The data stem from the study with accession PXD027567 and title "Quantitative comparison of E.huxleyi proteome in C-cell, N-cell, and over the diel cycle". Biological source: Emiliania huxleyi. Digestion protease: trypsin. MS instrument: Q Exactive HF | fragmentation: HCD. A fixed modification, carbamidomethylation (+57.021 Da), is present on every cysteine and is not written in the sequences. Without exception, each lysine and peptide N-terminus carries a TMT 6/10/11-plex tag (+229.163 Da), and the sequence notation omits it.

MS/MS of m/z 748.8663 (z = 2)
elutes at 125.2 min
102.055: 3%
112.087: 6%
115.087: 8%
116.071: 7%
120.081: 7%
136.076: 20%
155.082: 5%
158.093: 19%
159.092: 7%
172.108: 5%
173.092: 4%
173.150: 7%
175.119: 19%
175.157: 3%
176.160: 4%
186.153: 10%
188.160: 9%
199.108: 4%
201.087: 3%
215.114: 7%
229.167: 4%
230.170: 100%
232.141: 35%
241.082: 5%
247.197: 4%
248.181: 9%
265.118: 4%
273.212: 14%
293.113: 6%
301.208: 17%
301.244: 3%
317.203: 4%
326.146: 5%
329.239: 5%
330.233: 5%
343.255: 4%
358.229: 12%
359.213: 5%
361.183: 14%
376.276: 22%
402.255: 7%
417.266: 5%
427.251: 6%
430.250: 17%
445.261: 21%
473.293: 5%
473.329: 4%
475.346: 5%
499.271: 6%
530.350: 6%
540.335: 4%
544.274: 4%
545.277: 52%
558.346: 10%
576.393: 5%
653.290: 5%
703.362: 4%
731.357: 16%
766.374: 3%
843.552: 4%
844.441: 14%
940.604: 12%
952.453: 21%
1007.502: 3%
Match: AEDWLYEEGR [confident]
Share of listed intensity explained: 61%
Backbone bonds with an ion: 9 of 9
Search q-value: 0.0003
From protein: Uncharacterized protein (EMIHUDRAFT_462358, R1DML5)
Protein positions: 685-694
Observed mass: 1495.718 Da
Peaks accounted for: [(230.170, "whole tag"), (545.277, "b_3"), (232.141, "y_2"), (952.453, "y_7"), (136.076, "Imm-Y"), (175.119, "y_1"), (158.093, "y_1-NH3"), (301.208, "b_1"), (430.250, "b_2"), (731.357, "b_4"), (273.212, "a_1"), (361.183, "y_3"), (844.441, "b_5"), (402.255, "a_2"), (159.092, "Imm-W"), (215.114, "y_2-NH3"), (293.113, "int. YE"), (112.087, "Imm-R-NH3"), (653.290, "y_5"), (703.362, "a_4"), (265.118, "int. YE-CO"), (102.055, "Imm-E"), (1007.502, "b_6"), (766.374, "y_6")]
Probably mixed in: QSLPPGLTVK (2+, m/z 749.48): y_1 376.276, b_2 445.261, y_2 475.346, b_3 558.346, y_3 576.393, y_6 843.552, y_7 940.604